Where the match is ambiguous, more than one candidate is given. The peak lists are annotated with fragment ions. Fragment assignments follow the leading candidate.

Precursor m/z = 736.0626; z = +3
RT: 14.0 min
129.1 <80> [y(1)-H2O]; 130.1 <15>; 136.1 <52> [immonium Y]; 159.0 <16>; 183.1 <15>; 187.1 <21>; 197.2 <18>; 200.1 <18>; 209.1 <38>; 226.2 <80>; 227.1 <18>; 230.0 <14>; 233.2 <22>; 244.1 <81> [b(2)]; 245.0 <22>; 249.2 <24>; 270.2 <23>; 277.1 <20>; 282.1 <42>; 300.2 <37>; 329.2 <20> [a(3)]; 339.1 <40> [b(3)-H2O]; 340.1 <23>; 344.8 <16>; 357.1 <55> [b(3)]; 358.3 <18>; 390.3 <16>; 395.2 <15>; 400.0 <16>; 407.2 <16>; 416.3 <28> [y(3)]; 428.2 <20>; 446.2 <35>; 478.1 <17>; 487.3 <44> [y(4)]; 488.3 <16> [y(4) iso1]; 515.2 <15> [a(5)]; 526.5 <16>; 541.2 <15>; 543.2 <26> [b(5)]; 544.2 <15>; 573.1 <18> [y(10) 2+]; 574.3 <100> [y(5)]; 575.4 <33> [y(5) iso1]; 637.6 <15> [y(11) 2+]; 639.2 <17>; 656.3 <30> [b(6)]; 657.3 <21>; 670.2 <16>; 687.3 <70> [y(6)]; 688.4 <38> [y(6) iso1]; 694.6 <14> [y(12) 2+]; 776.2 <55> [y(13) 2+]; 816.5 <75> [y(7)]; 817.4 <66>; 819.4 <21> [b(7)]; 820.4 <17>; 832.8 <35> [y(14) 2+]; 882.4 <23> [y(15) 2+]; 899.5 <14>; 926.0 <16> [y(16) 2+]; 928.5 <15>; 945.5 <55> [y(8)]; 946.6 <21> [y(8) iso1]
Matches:
- DKLSVLYNEAQEELSALRK (confident, 99%)
Modified residues: none
Calculated mass: 2205.1641 Da
Precursor error: +0.8 ppm
Share of listed intensity explained: 56%
Observed mass: 2205.166 Da
Residues the ladder does not order: D1-K2, A10-Q11, L17-K19

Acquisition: Spectral libraries for DIA and PRM assays of viral proteins were also generated. Proteins were digested with trypsin. MS instrument: Orbitrap Fusion Lumos. Expect fragment mass errors of up to 0.5 m/z.